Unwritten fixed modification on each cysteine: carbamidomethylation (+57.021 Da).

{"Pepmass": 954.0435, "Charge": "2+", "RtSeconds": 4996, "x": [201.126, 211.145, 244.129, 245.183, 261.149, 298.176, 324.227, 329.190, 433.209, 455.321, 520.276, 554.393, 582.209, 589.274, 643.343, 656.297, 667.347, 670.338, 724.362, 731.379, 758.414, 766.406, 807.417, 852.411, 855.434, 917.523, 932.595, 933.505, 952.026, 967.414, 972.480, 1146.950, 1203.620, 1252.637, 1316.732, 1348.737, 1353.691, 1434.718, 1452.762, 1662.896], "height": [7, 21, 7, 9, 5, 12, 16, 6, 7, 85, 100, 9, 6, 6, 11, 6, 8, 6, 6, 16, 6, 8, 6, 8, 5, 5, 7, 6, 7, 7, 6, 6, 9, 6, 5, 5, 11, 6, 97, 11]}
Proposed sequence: SLFLVNDWHAGLVPILL (favoured, 75%)
Neutral mass: 1906.072 Da
What each peak is:
- b2, 201.126
- internal PI, 211.145
- y2, 245.183
- internal PIL, 324.227
- y4, 455.321
- y5, 554.393
- b14-H2O 2+, 766.406
- y9, 932.595
- b12, 1353.691
- b13, 1452.762
- b15, 1662.896

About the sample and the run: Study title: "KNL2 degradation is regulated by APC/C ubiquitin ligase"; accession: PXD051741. In terms of species, the sample is from Arabidopsis thaliana. Recorded for this sample: extract: IgG bead affinity purification, in-gel tryptic digest. Proteins were proteolysed with trypsin. The measurements were made on maXis.